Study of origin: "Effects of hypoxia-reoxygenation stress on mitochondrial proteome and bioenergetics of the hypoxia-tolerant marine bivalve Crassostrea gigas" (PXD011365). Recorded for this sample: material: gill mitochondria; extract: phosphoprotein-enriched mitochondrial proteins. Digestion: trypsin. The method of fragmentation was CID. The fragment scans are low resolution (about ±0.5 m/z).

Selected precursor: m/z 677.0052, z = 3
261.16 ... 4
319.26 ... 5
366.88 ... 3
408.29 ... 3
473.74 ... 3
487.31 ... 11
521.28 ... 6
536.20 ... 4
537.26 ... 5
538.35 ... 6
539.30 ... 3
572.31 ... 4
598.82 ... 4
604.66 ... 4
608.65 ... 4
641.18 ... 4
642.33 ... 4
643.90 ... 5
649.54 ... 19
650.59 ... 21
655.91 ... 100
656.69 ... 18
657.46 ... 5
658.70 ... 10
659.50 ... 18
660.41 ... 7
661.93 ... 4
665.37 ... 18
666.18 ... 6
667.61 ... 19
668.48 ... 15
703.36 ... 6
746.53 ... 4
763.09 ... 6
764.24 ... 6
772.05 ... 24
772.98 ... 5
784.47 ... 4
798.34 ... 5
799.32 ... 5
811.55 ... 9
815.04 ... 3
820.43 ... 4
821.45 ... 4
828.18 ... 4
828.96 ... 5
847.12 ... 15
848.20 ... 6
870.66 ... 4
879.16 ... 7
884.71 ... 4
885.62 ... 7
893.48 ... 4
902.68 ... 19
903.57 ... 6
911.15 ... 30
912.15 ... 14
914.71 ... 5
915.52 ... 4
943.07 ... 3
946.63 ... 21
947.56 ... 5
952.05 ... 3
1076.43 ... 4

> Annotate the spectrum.
487.31: y(4) | 703.36: y(6) +TD | 811.55: y(14)^2 | 847.12: y(15)^2 +A | 911.15: y(16)^2 +Q | 408.29: b(4) | 521.28: b(5) +L | 649.54: b(6) +Q | 821.45: b(8) +TA | 772.05: b(14)^2 | 319.26: b(3)-H2O | 946.63: y(8) or y(17)^2

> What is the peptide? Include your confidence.
HAQALQTAM[Oxidation]DDKTDILNK (0.99)

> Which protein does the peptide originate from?
MICOS complex subunit MIC60 (A0A8W8IMY3), residues 202 to 219 (not unique: other genes encoding it, 4).

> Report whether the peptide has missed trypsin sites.
The count is 1, after K12.